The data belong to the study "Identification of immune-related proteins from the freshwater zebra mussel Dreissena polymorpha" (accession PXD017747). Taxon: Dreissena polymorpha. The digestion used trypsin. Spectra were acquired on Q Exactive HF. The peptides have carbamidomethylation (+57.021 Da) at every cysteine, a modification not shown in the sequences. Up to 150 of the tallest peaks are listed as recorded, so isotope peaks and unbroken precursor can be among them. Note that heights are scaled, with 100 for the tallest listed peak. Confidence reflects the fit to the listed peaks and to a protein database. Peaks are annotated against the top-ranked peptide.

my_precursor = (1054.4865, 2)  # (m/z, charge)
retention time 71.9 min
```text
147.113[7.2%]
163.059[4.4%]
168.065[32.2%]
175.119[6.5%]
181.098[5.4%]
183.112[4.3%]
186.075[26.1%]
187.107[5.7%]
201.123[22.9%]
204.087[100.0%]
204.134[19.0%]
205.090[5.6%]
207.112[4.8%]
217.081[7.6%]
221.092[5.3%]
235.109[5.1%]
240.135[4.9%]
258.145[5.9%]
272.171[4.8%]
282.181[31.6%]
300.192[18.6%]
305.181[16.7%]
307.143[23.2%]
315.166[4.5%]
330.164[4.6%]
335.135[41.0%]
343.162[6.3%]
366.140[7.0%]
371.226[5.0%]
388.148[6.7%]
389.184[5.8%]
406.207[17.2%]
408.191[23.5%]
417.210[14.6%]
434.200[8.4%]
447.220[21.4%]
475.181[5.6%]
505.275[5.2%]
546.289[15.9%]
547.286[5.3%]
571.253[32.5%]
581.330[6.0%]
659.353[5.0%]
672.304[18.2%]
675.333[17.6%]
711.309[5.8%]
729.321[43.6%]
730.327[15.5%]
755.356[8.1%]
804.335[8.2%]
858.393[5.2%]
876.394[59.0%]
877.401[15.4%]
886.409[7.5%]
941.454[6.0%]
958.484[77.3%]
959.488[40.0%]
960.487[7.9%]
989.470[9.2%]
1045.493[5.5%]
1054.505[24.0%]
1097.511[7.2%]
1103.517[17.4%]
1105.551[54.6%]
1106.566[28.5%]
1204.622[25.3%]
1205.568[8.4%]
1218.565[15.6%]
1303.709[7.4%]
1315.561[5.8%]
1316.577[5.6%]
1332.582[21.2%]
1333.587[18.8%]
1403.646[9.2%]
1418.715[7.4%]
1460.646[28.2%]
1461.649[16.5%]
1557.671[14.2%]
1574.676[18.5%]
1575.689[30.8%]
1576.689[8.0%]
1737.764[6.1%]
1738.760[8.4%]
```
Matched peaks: 147.113 y1 | 183.112 b2-H2O | 201.123 b2 | 240.135 int SVA-H2O | 258.145 int SVA | 282.181 b3-H2O | 300.192 b3 | 307.143 y2 | 343.162 int DNI | 371.226 b4 | 408.191 y3 | 571.253 y4 | 672.304 y5 | 711.309 y6-H2O | 729.321 y6 | 730.327 y6 isotope | 858.393 y7-H2O | 876.394 y7 | 877.401 y7 isotope | 989.470 y8 | 1045.493 p-H2O++ | 1103.517 y9 | 1218.565 y10 | 1315.561 y11-NH3 | 1332.582 y11 | 1333.587 y11 isotope | 1403.646 y12 | 1460.646 y13 | 1461.649 y13 isotope | 1557.671 y14-NH3 | 1574.676 y14 | 1737.764 y15 | 1738.760 y15 isotope
Proposed sequence: LSVAYNGANDNIFGTYTCK
Estimated probability: 0.90
Alternative assignments: n/a
Modified residues: only the fixed ones
Precursor error: -4.6 ppm
Matched intensity: 40%
Cleavages seen: 17 of 18
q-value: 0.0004
Source protein: Ig-like domain-containing protein (DPMN_193788, A0A9D4BFB3)
Organism: Dreissena polymorpha
Observed mass: 2106.958 Da
Apparently also in the isolation window: YGNVVELQCDEGYYLTGK [z=2] - 204.134 y2 | 221.092 b2 | 305.181 y3 | 335.135 b3 | 434.200 b4 | 581.330 y5 | 1575.689 y13